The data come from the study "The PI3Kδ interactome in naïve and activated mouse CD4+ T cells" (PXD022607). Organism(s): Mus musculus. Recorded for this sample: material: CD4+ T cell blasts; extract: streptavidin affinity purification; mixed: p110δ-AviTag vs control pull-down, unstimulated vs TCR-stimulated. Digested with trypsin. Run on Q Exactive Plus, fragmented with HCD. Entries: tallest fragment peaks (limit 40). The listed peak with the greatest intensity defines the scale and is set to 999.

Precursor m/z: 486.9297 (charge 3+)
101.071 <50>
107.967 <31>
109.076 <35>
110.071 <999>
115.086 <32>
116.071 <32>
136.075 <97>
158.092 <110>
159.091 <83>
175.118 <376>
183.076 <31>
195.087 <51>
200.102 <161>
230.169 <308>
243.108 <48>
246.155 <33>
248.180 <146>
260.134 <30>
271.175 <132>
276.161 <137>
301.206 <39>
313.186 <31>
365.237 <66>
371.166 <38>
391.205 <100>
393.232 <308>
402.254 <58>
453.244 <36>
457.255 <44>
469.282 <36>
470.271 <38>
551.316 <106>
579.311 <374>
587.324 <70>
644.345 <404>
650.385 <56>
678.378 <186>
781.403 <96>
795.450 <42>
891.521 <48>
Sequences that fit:
* [TMT6plex]-YWVHGGQQVR - secure
Mods: a TMT 6/10/11-plex tag on the N-terminus | Theoretical neutral mass: 1457.7731 Da | Matched intensity: 77% | Bond coverage: 6 of 9 | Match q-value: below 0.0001 | Organism: Mus musculus | Measured neutral mass: 1457.767 Da
Peak labels:
110.07  immonium H
644.35  y6+
175.12  y1+
579.31  b2+
230.17  cleaved tag
393.23  b1+
678.38  b3+
158.09  y1-NH3+
551.32  a2+
391.21  y7++
136.08  immonium Y
781.40  y7+
159.09  immonium W
587.32  y5+
365.24  a1+
650.39  a3+
195.09  int. HG
101.07  immonium Q
243.11  int. GGQ
371.17  int. GGQQ